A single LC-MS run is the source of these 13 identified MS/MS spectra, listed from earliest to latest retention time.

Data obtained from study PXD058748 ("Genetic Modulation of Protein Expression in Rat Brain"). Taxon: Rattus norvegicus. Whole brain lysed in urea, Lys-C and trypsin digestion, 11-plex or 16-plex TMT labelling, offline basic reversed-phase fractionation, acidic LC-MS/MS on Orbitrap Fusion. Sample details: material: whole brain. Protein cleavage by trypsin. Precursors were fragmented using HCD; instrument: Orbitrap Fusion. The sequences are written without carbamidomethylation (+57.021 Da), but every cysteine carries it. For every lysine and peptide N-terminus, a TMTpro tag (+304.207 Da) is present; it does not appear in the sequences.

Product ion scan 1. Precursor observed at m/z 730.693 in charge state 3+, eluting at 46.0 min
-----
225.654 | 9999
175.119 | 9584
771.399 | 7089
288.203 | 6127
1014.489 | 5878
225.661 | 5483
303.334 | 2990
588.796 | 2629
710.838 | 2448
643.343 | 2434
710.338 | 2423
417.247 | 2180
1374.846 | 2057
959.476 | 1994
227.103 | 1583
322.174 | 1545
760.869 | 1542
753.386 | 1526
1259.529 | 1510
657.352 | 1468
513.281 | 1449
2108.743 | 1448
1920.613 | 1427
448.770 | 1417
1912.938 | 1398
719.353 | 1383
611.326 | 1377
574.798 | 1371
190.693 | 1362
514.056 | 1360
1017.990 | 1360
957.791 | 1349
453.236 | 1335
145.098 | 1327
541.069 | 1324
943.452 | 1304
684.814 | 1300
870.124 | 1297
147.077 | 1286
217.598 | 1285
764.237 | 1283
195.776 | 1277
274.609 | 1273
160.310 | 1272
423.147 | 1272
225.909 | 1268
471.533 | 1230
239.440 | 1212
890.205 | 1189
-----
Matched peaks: y1+ 175.12, y2+ 288.20, y3+ 417.25, y5+ 643.34, y5++ 322.17, y6+ 771.40, y8+ 943.45, y9+ 1014.49, b5++ 453.24, b8++ 588.80, b11++ 710.34, y6-H2O+ 753.39, b6-NH3+ 959.48, int(PE) 227.10, b11++ 13C 710.84
Proposed peptides: {"REEGEAAEAGDQPEELR": 0.99}
Modified residues: only the fixed ones

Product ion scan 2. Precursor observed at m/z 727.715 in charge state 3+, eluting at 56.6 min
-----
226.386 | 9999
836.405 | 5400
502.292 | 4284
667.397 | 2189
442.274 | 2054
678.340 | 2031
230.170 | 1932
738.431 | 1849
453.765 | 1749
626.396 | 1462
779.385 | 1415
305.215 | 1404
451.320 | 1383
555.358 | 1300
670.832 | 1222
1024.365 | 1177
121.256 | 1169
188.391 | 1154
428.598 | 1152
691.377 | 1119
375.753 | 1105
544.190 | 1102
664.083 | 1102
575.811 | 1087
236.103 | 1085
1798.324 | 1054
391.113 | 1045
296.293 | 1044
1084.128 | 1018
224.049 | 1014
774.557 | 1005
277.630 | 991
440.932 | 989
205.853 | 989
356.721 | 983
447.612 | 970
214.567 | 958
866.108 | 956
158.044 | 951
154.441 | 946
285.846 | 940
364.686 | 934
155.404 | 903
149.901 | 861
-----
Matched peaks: y1+ 451.32, y3+ 667.40, y4+ 738.43, y6++ 453.77, y7++ 502.29, b5+ 678.34, b6+ 779.39, b7+ 836.41, cleaved tag 305.22
Proposed peptides: {"GSGGDTGPSSAPPAASEK": 0.90}
Modified residues: only the fixed ones

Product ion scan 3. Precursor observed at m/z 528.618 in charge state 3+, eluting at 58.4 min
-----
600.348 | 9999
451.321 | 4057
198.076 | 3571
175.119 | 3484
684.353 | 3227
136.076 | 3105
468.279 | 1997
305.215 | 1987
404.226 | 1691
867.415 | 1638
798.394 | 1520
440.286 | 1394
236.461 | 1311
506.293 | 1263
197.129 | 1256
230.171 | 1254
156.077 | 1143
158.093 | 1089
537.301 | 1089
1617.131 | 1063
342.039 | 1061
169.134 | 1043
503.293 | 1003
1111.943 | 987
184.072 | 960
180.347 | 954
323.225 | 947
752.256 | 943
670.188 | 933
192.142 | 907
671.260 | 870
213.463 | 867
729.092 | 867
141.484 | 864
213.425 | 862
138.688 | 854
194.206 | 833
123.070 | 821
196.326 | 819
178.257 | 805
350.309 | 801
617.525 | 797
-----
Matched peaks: y1+ 175.12, y3+ 404.23, y4+ 503.29, y5+ 600.35, b1+ 468.28, b3+ 684.35, b4+ 798.39, y1-NH3+ 158.09, b2-H2O+ 537.30, b5-H2O+ 867.42, a1+ 440.29, int(VP-CO) 169.13, int(VP) 197.13, Imm-Y 136.08, cleaved tag 305.22
Proposed peptides: {"YSENSVPVTQR": 0.99}
Modified residues: only the fixed ones

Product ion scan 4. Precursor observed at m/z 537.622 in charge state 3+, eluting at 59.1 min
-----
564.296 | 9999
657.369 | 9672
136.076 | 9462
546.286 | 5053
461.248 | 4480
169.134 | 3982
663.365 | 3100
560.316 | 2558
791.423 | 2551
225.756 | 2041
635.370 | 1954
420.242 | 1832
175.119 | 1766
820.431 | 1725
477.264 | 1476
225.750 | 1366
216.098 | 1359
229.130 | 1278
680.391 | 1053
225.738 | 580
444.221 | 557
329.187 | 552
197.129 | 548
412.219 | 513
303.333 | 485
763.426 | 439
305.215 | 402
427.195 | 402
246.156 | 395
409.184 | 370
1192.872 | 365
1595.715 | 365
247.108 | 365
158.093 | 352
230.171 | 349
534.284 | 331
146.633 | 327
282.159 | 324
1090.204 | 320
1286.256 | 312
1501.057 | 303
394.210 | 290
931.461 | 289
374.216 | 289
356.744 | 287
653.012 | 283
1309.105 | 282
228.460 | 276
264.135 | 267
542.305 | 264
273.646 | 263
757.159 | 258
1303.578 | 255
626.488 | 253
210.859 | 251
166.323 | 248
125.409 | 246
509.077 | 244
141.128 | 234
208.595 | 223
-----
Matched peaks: y1+ 175.12, y2+ 246.16, y3+ 374.22, y4+ 461.25, y5+ 560.32, y6+ 657.37, y6++ 329.19, y7+ 820.43, b1+ 420.24, b2+ 477.26, b3+ 564.30, b4+ 663.37, b5+ 791.42, y1-NH3+ 158.09, y2-NH3+ 229.13, y4-NH3+ 444.22, y5-H2O+ 542.31, y8-NH3+ 931.46, b3-H2O+ 546.29, a4+ 635.37, a5+ 763.43, int(PV-CO) 169.13, int(PV) 197.13, int(SQ) 216.10, int(PVSQ) 412.22, Imm-Y 136.08, cleaved tag 305.22
Proposed peptides: {"DGSVQYPVSQAR": 0.99}
Modified residues: only the fixed ones

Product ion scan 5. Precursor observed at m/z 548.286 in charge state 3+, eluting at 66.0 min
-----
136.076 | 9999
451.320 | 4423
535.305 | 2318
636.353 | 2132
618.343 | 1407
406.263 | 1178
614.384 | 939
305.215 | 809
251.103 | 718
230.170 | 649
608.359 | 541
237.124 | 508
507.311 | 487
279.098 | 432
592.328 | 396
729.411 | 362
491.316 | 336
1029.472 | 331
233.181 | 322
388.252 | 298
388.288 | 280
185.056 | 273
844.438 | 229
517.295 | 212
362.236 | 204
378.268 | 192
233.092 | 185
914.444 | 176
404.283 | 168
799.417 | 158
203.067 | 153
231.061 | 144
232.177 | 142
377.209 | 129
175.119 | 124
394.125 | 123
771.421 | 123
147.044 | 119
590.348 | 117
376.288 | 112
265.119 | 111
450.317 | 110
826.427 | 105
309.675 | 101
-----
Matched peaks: y1+ 451.32, y2+ 614.38, y3+ 729.41, y4+ 844.44, b1+ 406.26, b2+ 535.31, b3+ 636.35, b4+ 799.42, b5+ 914.44, b6+ 1029.47, y4-H2O+ 826.43, b2-H2O+ 517.30, b3-H2O+ 618.34, a1+ 378.27, a2+ 507.31, a3+ 608.36, a4+ 771.42, int(DD-CO) 203.07, int(DD) 231.06, int(TY-CO) 237.12, int(YD-CO) 251.10, int(TY) 265.12, int(YD) 279.10, int(YDD) 394.13, Imm-Y 136.08, cleaved tag 305.22
Proposed peptides: {"TETYDDYK": 0.99}
Modified residues: only the fixed ones

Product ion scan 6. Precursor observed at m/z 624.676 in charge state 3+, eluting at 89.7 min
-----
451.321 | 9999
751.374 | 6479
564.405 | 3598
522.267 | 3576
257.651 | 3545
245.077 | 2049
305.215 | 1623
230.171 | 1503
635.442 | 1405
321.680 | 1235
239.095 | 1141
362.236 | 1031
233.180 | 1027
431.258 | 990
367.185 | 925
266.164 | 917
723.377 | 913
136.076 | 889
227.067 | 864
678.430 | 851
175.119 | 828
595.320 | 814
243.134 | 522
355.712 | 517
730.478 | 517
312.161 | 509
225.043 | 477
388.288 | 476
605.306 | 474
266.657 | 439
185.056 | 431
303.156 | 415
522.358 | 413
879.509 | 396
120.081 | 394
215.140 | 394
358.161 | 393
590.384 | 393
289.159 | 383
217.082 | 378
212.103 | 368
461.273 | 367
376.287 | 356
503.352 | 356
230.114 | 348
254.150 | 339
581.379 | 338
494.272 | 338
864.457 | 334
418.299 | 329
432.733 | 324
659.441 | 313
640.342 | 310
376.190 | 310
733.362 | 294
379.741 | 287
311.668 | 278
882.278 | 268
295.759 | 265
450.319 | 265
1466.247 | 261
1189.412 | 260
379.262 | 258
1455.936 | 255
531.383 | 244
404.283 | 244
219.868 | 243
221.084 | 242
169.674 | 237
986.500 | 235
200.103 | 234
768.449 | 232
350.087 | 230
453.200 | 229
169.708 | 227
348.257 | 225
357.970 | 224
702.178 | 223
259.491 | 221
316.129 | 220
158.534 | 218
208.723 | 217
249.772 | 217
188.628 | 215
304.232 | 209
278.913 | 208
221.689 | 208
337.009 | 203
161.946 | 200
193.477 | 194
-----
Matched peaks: y1+ 451.32, y2+ 564.41, y3+ 635.44, y5+ 879.51, b1+ 362.24, b2+ 522.27, b4+ 751.37, b5+ 864.46, y5-H2O++ 431.26, b3-H2O+ 605.31, b4-H2O+ 733.36, a2+ 494.27, a3+ 595.32, a4+ 723.38, int(TQ-H2O) 212.10, int(LE-CO) 215.14, int(ED-CO) 217.08, int(ED-H2O) 227.07, int(TQ) 230.11, int(LE) 243.13, int(ED) 245.08, int(LED) 358.16, cleaved tag 305.22
Proposed peptides: {"GCTQLEDEALK": 0.99}
Modified residues: only the fixed ones

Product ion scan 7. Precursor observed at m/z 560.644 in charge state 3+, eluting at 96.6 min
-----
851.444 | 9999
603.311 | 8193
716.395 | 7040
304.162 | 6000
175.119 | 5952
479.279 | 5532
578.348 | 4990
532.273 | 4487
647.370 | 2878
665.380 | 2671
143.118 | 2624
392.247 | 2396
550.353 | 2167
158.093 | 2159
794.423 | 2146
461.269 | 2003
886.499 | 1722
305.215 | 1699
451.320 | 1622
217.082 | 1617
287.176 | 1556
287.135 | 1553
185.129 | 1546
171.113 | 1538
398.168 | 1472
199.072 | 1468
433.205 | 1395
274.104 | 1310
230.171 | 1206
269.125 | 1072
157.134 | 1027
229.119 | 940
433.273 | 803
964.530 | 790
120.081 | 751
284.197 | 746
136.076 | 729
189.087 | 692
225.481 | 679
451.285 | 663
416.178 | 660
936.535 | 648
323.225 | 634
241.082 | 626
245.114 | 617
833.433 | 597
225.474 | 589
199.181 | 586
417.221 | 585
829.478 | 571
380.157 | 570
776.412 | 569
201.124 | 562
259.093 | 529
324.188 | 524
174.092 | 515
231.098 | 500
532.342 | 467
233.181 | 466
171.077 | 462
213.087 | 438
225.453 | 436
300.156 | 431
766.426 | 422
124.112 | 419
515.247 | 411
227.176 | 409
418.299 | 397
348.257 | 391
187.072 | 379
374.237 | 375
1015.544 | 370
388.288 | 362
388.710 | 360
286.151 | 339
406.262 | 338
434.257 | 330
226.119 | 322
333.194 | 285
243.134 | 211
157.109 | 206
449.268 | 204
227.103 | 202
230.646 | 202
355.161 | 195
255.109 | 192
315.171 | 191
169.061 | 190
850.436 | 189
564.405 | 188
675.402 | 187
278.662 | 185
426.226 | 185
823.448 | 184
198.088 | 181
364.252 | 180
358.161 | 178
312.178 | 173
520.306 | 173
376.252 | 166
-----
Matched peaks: y1+ 175.12, y2+ 304.16, y3+ 433.21, y4+ 532.27, y5+ 603.31, y6+ 716.40, y7+ 829.48, y8+ 886.50, y9+ 1015.54, b1+ 392.25, b2+ 479.28, b3+ 578.35, b4+ 665.38, b5+ 794.42, b6+ 851.44, b7+ 964.53, y1-H2O+ 157.11, y1-NH3+ 158.09, y2-H2O+ 286.15, y2-NH3+ 287.14, y3-NH3+ 416.18, y4-NH3+ 515.25, b2-H2O+ 461.27, b4-H2O+ 647.37, b5-H2O+ 776.41, b6-H2O+ 833.43, a1+ 364.25, a2+ 451.29, a3+ 550.35, a5+ 766.43, a6+ 823.45, a7+ 936.54, int(GI-CO) 143.12, int(LA-CO) 157.13, int(EG-H2O) 169.06, int(GI) 171.11, int(LA) 185.13, int(EG) 187.07, int(SE-CO) 189.09, int(SE-H2O) 199.07, int(IL-CO) 199.18, int(VE-CO) 201.12, int(SE) 217.08, int(IL) 227.18, int(VE) 229.12, int(EE-CO) 231.10, int(EE-H2O) 241.08, int(EE) 259.09, int(SEG) 274.10, int(GIL) 284.20, int(EGI) 300.16, int(VEE) 358.16, cleaved tag 305.22
Proposed peptides: {"SSVSEGILAVEER": 0.99}
Modified residues: only the fixed ones

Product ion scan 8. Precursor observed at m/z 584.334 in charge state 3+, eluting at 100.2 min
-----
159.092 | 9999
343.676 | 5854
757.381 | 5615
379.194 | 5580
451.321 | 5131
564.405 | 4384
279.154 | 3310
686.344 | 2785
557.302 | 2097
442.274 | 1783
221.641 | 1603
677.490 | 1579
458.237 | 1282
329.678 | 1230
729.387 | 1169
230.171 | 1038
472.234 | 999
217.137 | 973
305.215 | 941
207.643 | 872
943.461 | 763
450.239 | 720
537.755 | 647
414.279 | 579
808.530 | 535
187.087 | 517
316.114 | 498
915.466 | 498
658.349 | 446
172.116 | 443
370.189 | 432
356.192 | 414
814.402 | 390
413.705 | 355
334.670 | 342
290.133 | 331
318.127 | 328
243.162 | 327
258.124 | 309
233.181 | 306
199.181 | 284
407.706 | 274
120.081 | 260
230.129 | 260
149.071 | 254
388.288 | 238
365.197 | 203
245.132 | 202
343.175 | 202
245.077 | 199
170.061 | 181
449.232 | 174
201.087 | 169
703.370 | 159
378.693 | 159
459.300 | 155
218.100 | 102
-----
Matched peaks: y1+ 451.32, y2+ 564.41, y3+ 677.49, y4+ 808.53, b1+ 442.27, b1++ 221.64, b2+ 557.30, b2++ 279.15, b3+ 686.34, b3++ 343.68, b4+ 757.38, b4++ 379.19, b5+ 943.46, b5++ 472.23, b6++ 537.76, b3-H2O++ 334.67, b4-H2O++ 370.19, a1+ 414.28, a3+ 658.35, a4+ 729.39, a5+ 915.47, int(EA) 201.09, int(MI-CO) 217.14, int(AW-CO) 230.13, int(DE) 245.08, int(MI) 245.13, int(AW) 258.12, int(WM-CO) 290.13, int(DEA) 316.11, int(WM) 318.13, Imm-W 159.09, cleaved tag 305.22
Proposed peptides: {"HDEAWMILK": 0.99}
Modified residues: only the fixed ones

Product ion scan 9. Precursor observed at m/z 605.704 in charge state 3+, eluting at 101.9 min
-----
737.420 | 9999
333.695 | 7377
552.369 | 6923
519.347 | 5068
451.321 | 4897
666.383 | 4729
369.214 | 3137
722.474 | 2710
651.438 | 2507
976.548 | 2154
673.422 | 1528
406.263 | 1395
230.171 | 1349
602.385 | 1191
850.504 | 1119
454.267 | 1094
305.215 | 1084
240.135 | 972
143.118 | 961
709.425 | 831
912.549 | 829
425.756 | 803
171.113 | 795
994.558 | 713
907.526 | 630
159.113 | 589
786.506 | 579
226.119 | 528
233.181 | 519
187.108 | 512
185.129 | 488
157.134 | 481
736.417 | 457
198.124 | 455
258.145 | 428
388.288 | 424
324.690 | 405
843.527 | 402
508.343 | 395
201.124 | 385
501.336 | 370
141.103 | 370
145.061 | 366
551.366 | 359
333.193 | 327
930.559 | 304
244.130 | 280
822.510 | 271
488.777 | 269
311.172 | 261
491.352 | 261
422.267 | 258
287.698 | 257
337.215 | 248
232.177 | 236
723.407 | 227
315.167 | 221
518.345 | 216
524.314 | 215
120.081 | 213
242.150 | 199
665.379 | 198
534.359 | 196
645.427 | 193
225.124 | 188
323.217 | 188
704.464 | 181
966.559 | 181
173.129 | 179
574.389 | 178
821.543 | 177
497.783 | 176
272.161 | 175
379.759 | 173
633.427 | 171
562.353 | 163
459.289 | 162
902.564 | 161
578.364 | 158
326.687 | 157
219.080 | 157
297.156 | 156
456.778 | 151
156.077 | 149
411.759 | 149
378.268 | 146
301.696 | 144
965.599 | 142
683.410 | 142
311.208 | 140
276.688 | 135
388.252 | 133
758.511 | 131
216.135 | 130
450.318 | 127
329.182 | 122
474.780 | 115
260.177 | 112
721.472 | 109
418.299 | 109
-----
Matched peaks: y1+ 451.32, y2+ 552.37, y2++ 276.69, y3+ 651.44, y4+ 722.47, y5+ 821.54, y7+ 965.60, b1+ 406.26, b2+ 519.35, b3+ 666.38, b4+ 737.42, b5+ 850.50, b6+ 907.53, b7+ 994.56, y2-H2O+ 534.36, y3-H2O+ 633.43, y4-H2O+ 704.46, b2-H2O+ 501.34, b3-CH4SO+ 602.39, b4-CH4SO+ 673.42, b5-CH4SO+ 786.51, b6-CH4SO+ 843.53, b7-CH4SO+ 930.56, b7-H2O+ 976.55, a1+ 378.27, a2+ 491.35, a4+ 709.43, a5+ 822.51, a7+ 966.56, int(LG-CO) 143.12, int(GS) 145.06, int(AL-CO) 157.13, int(SV-CO) 159.11, int(LG) 171.11, int(VT-CO) 173.13, int(AL) 185.13, int(SV) 187.11, int(VT) 201.12, int(M(ox)A) 219.08, int(GSV-H2O) 226.12, int(LGS-H2O) 240.14, int(ALG) 242.15, int(GSV) 244.13, int(LGS) 258.15, int(AVT) 272.16, int(GSVA) 315.17, int(ALGS) 329.18, cleaved tag 305.22
Proposed peptides: {"TLM(ox)ALGSVAVTK": 0.99}
Modified residues: oxidation on M3

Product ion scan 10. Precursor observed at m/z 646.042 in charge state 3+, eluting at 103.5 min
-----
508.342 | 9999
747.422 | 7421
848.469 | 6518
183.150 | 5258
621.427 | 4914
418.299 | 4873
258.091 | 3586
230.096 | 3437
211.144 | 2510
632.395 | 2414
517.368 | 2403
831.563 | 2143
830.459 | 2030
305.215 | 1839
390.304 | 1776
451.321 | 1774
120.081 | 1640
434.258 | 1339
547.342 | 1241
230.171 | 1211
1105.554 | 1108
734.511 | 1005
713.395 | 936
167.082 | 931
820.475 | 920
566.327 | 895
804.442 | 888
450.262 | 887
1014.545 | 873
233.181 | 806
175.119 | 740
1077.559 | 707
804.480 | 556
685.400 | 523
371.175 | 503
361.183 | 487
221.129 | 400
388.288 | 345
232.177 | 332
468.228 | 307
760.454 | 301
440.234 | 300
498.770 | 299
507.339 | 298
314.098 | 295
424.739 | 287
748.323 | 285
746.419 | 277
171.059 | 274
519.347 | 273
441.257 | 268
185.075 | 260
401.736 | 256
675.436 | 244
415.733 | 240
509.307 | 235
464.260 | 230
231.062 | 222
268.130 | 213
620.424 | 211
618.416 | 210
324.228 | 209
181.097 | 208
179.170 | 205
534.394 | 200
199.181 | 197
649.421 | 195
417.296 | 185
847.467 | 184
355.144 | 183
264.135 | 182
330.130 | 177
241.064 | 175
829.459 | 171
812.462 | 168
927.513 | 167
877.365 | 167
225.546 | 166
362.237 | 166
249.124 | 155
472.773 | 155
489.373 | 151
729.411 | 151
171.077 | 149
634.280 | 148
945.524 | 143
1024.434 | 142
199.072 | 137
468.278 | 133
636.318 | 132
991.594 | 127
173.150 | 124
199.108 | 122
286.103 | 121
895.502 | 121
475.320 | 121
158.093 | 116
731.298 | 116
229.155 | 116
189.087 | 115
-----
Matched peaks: y1+ 451.32, y2+ 508.34, y3+ 621.43, y4+ 734.51, y5+ 831.56, y6+ 991.59, b1+ 418.30, b2+ 517.37, b3+ 632.40, b4+ 747.42, b5+ 848.47, b6+ 945.52, b7+ 1105.55, b4-H2O+ 729.41, b5-H2O+ 830.46, b6-H2O+ 927.51, a1+ 390.30, a2+ 489.37, a5+ 820.48, a7+ 1077.56, int(TP-H2O) 181.10, int(PL-CO) 183.15, int(TP) 199.11, int(PL) 211.14, int(PC-CO) 230.10, int(DD) 231.06, int(PC) 258.09, int(PLL) 324.23, int(VDD) 330.13, int(PCP) 355.14, int(CPL) 371.18, int(PCPL) 468.23, cleaved tag 305.22
Proposed peptides: {"IVDDTPCPLLGK": 0.99}
Modified residues: only the fixed ones
Probable second peptide in the scan: GFGFVTFENSADADR [z=3] - y1+ 175.12, y3+ 361.18, b2+ 509.31, b3+ 566.33, y6+ 634.28, b4+ 713.40, y7+ 748.32, b5+ 812.46, y8+ 877.37, y9+ 1024.43

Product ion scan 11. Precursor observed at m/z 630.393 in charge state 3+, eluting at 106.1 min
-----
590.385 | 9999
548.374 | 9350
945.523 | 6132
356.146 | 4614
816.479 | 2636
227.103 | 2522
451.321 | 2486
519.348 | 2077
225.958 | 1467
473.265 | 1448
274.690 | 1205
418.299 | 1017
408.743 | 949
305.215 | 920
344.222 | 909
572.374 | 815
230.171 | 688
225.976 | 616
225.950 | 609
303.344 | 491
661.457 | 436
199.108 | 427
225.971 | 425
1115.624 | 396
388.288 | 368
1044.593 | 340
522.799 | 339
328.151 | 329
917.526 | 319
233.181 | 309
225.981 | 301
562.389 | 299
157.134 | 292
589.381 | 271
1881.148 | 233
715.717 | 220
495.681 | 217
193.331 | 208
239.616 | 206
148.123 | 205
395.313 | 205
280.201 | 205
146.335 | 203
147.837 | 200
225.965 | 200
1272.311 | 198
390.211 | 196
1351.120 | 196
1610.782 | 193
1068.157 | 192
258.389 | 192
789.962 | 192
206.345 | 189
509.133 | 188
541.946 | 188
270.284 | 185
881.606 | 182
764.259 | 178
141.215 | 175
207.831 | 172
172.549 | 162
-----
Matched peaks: y1+ 451.32, y2+ 548.37, y2++ 274.69, y3+ 661.46, b1+ 418.30, b2+ 519.35, b3+ 590.39, b5+ 816.48, b6+ 945.52, b7+ 1044.59, b8+ 1115.62, b3-H2O+ 572.37, a3+ 562.39, a6+ 917.53, int(PE-CO) 199.11, int(PE) 227.10, int(PEE) 356.15, cleaved tag 305.22
Proposed peptides: {"LTAPEEVALLPK": 0.99}
Modified residues: only the fixed ones

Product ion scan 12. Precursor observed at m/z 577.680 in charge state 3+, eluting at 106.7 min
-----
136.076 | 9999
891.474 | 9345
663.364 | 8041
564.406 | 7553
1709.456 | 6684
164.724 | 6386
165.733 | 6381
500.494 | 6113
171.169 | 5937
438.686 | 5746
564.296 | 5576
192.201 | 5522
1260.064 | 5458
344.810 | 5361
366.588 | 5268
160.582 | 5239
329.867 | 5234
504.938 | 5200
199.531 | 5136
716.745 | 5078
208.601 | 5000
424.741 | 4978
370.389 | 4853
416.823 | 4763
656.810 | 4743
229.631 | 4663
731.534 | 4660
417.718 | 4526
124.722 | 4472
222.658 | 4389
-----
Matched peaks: y2+ 564.41, b3+ 564.30, b4+ 663.36, b6+ 891.47, Imm-Y 136.08
Proposed peptides: {"SGDVVEYLLK": 0.90}
Modified residues: only the fixed ones

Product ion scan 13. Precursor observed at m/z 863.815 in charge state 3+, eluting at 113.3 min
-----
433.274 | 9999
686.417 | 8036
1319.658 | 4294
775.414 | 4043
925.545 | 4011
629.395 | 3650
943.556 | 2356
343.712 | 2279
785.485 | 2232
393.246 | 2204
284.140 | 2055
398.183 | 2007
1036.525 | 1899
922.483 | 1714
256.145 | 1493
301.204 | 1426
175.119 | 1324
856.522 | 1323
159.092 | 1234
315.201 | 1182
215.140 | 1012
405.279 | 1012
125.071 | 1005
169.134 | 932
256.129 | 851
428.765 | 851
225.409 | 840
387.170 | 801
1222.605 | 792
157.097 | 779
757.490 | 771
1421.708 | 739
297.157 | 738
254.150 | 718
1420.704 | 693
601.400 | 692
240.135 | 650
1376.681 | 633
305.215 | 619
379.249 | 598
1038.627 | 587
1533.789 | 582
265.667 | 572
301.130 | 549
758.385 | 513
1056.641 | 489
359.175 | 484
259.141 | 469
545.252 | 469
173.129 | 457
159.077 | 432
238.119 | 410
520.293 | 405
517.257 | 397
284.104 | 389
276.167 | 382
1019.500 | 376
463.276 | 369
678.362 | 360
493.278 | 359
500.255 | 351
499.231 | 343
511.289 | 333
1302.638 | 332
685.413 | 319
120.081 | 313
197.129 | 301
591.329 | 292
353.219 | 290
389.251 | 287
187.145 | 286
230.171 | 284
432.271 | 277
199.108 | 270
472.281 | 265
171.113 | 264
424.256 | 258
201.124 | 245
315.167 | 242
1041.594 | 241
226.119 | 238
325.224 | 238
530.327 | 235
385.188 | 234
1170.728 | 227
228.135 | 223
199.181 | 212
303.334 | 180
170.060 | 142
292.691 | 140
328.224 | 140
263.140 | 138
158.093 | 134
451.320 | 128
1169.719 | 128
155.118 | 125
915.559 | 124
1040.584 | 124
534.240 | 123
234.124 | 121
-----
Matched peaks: y1+ 175.12, y2+ 276.17, y3+ 389.25, y4+ 520.29, y5+ 591.33, y6+ 678.36, y7+ 775.41, y8+ 922.48, y9+ 1036.53, y10+ 1222.61, y11+ 1319.66, y12+ 1420.70, y13+ 1533.79, b1+ 433.27, b2+ 530.33, b3+ 629.40, b4+ 686.42, b5+ 785.49, b6+ 856.52, b7+ 943.56, b8+ 1056.64, b9+ 1169.72, y1-NH3+ 158.09, y2-NH3+ 259.14, y7-NH3+ 758.39, y9-NH3+ 1019.50, y11-NH3+ 1302.64, b7-H2O+ 925.55, b8-H2O+ 1038.63, a1+ 405.28, a3+ 601.40, a5+ 757.49, a7+ 915.56, int(VG) 157.10, int(AS) 159.08, int(PV-CO) 169.13, int(VA) 171.11, int(SI-CO) 173.13, int(IT-CO) 187.15, int(PV) 197.13, int(TP) 199.11, int(SI) 201.12, int(IT) 215.14, int(GVA) 228.14, int(PSA-H2O) 238.12, int(PVG) 254.15, int(PSA) 256.13, int(PW-CO) 256.15, int(PW) 284.14, int(WN) 301.13, int(GVAS) 315.17, int(IIT) 328.22, int(PVGV) 353.22, int(TPW) 385.19, int(PSAM) 387.17, int(PWN) 398.18, int(PVGVA) 424.26, int(TPWN) 499.23, int(PSAMI) 500.26, int(PVGVAS) 511.29, int(PWNF) 545.25, Imm-F 120.08, Imm-W 159.09, cleaved tag 305.22, y12+ 13C 1421.71
Proposed peptides: {"QPVGVASIITPWNFPSAMITR": 0.99}
Modified residues: only the fixed ones